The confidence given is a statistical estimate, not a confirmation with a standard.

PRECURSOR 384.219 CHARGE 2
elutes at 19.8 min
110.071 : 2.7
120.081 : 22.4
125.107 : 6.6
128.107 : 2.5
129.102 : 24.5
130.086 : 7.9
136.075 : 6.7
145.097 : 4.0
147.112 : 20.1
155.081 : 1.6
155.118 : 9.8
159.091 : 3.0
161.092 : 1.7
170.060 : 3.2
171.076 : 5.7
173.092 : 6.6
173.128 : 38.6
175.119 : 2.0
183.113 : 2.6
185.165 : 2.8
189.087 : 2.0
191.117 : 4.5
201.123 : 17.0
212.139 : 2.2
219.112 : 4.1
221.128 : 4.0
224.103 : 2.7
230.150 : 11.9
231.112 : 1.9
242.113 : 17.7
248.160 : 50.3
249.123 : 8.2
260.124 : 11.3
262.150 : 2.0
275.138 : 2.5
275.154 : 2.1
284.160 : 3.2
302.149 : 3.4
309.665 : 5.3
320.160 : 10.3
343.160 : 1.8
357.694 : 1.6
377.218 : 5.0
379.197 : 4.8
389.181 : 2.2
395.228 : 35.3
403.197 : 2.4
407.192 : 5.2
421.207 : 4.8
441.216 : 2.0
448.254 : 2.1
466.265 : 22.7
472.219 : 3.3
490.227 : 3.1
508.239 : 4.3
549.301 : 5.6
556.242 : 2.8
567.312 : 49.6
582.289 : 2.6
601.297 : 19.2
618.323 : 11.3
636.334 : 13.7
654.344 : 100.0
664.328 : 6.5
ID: LSTAFTK
Conf.: very high
Chemical formula: C35H58N8O11 | Bonds covered: 6 of 6 | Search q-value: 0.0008 | Protein match: Inactive serine protease PAMR1 (PAMR1, Q6UXH9) | Residues: 701-707 | Organism: Homo sapiens | Measured neutral mass: 766.423 Da
Labelled peaks: 120.081: immonium F, 129.102: y(1)-H2O, 130.086: y(1)-NH3, 145.097: internal-TA-CO, 147.112: y(1), 155.081: internal-TA-H2O, 161.092: internal-ST-CO, 171.076: internal-ST-H2O, 173.092: internal-TA, 173.128: a(2), 183.113: b(2)-H2O, 189.087: internal-ST, 191.117: internal-AF-CO, 201.123: b(2), 219.112: internal-AF, 221.128: internal-FT-CO, 230.150: y(2)-H2O, 231.112: internal-FT-H2O, 242.113: internal-STA-H2O, 248.160: y(2), 249.123: internal-FT, 260.124: internal-STA, 275.154: y(5)-H2O++, 284.160: y(5)++, 302.149: internal-TAF-H2O, 320.160: internal-TAF, 377.218: y(3)-H2O, 395.228: y(3), 407.192: internal-STAF, 421.207: internal-TAFT, 448.254: y(4)-H2O, 466.265: y(4), 549.301: y(5)-H2O, 567.312: y(5), 636.334: y(6)-H2O, 654.344: y(6)

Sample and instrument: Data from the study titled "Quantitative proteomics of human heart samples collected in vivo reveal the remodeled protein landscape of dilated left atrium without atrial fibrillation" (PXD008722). Organism(s): Homo sapiens. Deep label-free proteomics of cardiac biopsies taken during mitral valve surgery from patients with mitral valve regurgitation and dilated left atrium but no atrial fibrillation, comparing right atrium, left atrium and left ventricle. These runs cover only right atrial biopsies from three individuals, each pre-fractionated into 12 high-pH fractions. Conditions of this sample: material: right atrium biopsy; clinical group: mitral valve regurgitation; fraction: 2. Peptides were produced with trypsin as the protease. Data were collected with HCD fragmentation on Q Exactive.